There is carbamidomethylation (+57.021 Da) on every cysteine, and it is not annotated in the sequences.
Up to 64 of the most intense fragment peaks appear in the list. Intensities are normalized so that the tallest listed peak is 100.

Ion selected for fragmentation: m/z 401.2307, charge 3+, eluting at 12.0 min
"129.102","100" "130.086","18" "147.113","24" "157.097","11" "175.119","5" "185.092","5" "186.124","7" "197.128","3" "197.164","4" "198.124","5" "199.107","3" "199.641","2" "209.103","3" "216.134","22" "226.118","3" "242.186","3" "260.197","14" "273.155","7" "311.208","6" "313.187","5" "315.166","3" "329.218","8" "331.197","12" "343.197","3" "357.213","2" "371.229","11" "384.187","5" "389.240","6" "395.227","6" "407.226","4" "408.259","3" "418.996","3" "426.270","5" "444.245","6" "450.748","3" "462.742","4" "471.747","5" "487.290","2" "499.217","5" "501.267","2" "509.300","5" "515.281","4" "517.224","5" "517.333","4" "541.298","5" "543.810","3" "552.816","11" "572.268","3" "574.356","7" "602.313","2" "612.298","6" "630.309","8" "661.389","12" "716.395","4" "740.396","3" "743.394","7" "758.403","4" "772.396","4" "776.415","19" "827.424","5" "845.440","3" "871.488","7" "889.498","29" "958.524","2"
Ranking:
  PSKLDSGKELK 99%
Modified residues: none
Formula: C52H92N14O18
Matched intensity: 80%
Backbone bonds with an ion: 10 of 10
Order taken from the database: none
Peaks accounted for:
m/z 129.10: y1-H2O
m/z 130.09: y1-NH3
m/z 147.11: y1
m/z 157.10: b3++
m/z 185.09: b2
m/z 186.12: int. GK
m/z 198.12: int. SK-H2O
m/z 216.13: int. SK
m/z 242.19: y2-H2O
m/z 260.20: y2
m/z 273.16: int. SGK
m/z 311.21: int. SKL-H2O
m/z 313.19: b3
m/z 315.17: int. GKE
m/z 329.22: int. SKL
m/z 331.20: y6++
m/z 357.21: int. KLD
m/z 371.23: y3-H2O
m/z 389.24: y3
m/z 395.23: parent-H2O+++
m/z 407.23: b8++
m/z 408.26: b4-H2O
m/z 426.27: b4
m/z 444.25: int. SKLD
m/z 462.74: b9-H2O++
m/z 471.75: b9++
m/z 509.30: y9++
m/z 517.33: y4
m/z 541.30: b5
m/z 543.81: y10-H2O++
m/z 552.82: y10++
m/z 574.36: y5
m/z 661.39: y6
m/z 758.40: y7-H2O
m/z 776.42: y7
m/z 871.49: y8-H2O
m/z 889.50: y8

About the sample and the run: The sample under study is from Homo sapiens. The technique used to fragment the peptides was HCD.